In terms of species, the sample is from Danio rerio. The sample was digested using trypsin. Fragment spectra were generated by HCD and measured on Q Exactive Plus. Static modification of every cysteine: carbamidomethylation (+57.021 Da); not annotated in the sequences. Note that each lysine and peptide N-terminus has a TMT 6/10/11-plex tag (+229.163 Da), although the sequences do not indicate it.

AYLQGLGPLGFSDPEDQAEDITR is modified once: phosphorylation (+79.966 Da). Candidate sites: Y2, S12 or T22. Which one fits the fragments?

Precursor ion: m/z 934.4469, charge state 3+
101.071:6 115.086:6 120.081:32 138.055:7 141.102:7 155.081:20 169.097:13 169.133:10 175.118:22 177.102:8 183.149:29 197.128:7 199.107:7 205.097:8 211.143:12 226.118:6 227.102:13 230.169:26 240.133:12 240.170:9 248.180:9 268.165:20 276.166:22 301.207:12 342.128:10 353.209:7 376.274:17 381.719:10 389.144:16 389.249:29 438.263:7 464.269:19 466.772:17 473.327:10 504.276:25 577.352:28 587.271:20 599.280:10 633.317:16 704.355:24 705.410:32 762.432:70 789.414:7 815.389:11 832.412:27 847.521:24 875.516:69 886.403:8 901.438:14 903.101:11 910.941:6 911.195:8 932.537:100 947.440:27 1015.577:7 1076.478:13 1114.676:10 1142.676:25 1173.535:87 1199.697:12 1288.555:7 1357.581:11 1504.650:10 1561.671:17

The signal assigned to b5 at 762.432, b6 at 875.516 and b7 at 932.537 is compatible with S12 and not with Y2. Take y3 at 389.249, y7 at 832.412 and y10 at 1173.535: this evidence fits S12 and not T22. S12 carries the modification: AYLQGLGPLGFS(ph)DPEDQAEDITR.

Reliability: high, 99%
Annotation: y1 at 175.118, y2 at 276.166, y3 at 389.249, y4 at 504.276, y5 at 633.317, y6 at 704.355, y7 at 832.412, y8 at 947.440, y9 at 1076.478, y10 at 1173.535, y10++ at 587.271, y11 at 1288.555, b1 at 301.207, b2 at 464.269, b3 at 577.352, b4 at 705.410, b5 at 762.432, b6 at 875.516, b7 at 932.537, b9 at 1142.676, b10 at 1199.697, y7-NH3 at 815.389, y12-H3PO4 at 1357.581, y13-H3PO4 at 1504.650, y14-H3PO4 at 1561.671, y16-H3PO4++ at 886.403, a6 at 847.521, a9 at 1114.676, internal GP at 155.081, internal GF-CO at 177.102, internal PL-CO at 183.149, internal PE-CO at 199.107, internal GF at 205.097, internal PL at 211.143, internal PE at 227.102, internal LGP at 268.165, internal DPE at 342.128, Q immonium at 101.071, F immonium at 120.081, intact tag at 230.169